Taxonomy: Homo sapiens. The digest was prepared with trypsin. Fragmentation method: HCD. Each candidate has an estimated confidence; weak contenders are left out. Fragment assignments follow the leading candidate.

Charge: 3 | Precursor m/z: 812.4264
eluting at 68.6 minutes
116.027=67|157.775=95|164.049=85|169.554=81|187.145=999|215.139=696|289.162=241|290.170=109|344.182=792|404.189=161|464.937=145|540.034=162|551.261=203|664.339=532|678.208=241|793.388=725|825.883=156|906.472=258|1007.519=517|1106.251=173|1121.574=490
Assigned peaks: 289.162: y2 +NR, 404.189: y3 +D, 551.261: y4 +F, 664.339: y5 +L, 793.388: y6 +E, 906.472: y7 +L, 1007.519: y8 +T, 1121.574: y9 +N, 215.139: b2 +TI, 344.182: b3 +E, 187.145: a2
Assignment: TIEIGAFNGLANLNTLELFDNR
Confidence in the match: probable, 90%
PTMs: none
Calculated monoisotopic mass: 2434.2492 Da
Precursor mass error: +3.3 ppm
From protein: Leucine-rich repeat-containing protein 4C (LRRC4C, Q9HCJ2)
Protein's organism: Homo sapiens
Measured neutral mass: 2434.257 Da
Residues whose order the peaks leave open: T1-I2, I4-L13, N21-R22